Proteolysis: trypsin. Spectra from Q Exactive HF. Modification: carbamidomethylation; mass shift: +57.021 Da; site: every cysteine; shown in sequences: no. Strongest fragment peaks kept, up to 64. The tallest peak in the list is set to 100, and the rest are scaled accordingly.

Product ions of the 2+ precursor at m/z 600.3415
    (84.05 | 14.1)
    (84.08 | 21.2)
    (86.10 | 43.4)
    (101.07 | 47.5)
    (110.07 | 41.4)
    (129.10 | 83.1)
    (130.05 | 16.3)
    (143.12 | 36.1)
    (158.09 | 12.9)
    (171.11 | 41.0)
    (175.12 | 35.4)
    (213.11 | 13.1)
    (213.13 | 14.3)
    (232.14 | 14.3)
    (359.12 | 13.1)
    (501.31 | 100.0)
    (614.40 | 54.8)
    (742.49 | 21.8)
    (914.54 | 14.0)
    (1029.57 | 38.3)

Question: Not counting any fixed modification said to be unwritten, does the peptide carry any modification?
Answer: The answer is no.

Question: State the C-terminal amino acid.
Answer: Arginine (R)

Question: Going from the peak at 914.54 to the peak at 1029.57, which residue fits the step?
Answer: Observed difference: 115.03. Matching residue: aspartate (D). Residue mass: 115.03.

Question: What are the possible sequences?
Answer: VADGDKIGLVGR 0.99

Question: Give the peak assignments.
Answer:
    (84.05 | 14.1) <none>
    (84.08 | 21.2) <K-NH3 immonium>
    (86.10 | 43.4) <L/I immonium>
    (101.07 | 47.5) <none>
    (110.07 | 41.4) <none>
    (129.10 | 83.1) <none>
    (130.05 | 16.3) <none>
    (143.12 | 36.1) <a2+>
    (158.09 | 12.9) <y1-NH3+>
    (171.11 | 41.0) <b2+>
    (175.12 | 35.4) <y1+>
    (213.11 | 13.1) <none>
    (213.13 | 14.3) <none>
    (232.14 | 14.3) <y2+>
    (359.12 | 13.1) <ADGD internal>
    (501.31 | 100.0) <y5+>
    (614.40 | 54.8) <y6+>
    (742.49 | 21.8) <y7+>
    (914.54 | 14.0) <y9+>
    (1029.57 | 38.3) <y10+>